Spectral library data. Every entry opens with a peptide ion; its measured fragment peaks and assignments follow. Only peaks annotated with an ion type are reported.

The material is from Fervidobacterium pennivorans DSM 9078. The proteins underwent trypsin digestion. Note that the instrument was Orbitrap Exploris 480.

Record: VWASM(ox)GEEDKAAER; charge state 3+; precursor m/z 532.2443
159.0919;392 "imm. W"
175.1190;1000 "y1"
258.1599;549 "a2"
286.1559;367 "b2"
446.2363;271 "y4"
544.2553;281 "y10-CH4SO(2+)"
574.3326;227 "y5"
576.2524;257 "y10(2+)"
587.7747;226 "y11-CH4SO(2+)"
619.7712;400 "y11(2+)"
623.2888;633 "y12-CH4SO(2+)"
646.2855;256 "b12(2+)"
655.2863;765 "y12(2+)"
818.3941;192 "y7"
1004.4655;560 "y9"
Assignment confidence: almost certain